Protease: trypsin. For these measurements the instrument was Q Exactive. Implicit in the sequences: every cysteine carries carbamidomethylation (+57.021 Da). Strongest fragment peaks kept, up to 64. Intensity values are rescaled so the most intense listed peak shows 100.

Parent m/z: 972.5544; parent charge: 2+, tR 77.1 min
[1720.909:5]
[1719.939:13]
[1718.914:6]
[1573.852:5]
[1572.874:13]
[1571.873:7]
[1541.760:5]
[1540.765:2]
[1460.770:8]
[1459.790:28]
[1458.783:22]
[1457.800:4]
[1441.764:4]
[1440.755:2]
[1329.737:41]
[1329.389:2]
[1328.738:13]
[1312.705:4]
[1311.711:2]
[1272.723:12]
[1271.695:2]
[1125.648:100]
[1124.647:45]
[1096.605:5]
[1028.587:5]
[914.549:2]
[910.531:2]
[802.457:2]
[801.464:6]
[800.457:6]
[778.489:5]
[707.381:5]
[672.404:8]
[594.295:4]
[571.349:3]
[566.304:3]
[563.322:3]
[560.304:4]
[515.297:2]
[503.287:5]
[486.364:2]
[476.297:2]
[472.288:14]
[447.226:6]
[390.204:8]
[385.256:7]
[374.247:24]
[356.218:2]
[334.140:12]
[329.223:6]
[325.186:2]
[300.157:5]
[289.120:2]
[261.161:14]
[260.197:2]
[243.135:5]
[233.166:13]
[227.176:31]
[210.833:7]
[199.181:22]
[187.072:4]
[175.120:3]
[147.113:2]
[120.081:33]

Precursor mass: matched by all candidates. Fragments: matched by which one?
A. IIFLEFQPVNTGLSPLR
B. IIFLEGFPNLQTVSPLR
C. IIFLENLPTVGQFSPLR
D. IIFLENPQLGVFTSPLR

IIFLEGFPNLQTVSPLR, listed as B. A count of matched b and y ions gives 7 for A, 13 for B, 7 for C and 8 for D.

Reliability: 99%
What each peak is: immonium F (120.081) | y1 (175.120) | a2 (199.181) | b2 (227.176) | int. LEG (300.157) | int. PNL (325.186) | int. EGF (334.140) | b3 (374.247) | y3 (385.256) | int. FLE (390.204) | int. FLEG (447.226) | y4 (472.288) | int. IFLE (503.287) | y5 (571.349) | y6 (672.404) | y7 (800.457) | b7-H2O (802.457) | y10 (1124.647) | y11 (1271.695) | b11 (1272.723) | y12-NH3 (1311.711) | y12 (1328.738) | y13-NH3 (1440.755) | y13 (1457.800)